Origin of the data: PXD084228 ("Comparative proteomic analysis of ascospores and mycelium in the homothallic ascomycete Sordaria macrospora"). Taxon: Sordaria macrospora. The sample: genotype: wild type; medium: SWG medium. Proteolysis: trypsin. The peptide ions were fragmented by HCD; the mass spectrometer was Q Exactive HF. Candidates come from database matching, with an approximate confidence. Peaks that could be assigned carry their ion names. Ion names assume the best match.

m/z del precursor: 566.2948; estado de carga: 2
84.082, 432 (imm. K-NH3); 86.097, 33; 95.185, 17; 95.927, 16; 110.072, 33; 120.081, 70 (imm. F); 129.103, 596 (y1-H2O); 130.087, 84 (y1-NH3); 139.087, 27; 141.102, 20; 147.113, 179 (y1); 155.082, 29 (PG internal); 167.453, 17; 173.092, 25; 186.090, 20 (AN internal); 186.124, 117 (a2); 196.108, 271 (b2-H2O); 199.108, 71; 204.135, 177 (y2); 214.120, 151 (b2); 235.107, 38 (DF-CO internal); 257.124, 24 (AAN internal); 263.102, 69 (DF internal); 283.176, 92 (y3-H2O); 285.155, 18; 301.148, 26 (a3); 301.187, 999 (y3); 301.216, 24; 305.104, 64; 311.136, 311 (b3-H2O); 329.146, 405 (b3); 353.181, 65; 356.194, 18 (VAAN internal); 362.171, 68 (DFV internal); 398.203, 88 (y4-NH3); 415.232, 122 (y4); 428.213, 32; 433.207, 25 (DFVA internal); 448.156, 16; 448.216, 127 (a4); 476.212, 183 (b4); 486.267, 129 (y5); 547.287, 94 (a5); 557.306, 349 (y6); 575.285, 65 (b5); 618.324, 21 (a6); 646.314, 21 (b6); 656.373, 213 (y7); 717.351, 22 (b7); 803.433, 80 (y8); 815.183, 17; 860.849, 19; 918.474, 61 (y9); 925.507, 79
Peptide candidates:
#1 (fo)-GKDFVAANPGK: high
Precursor error: +2.7 ppm | Bonds covered: 9 of 10 | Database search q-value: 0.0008 | Protein: Malate dehydrogenase (SMACR_08400, A0A8S8ZBS2) | Protein positions: 325-335 | Species: Sordaria macrospora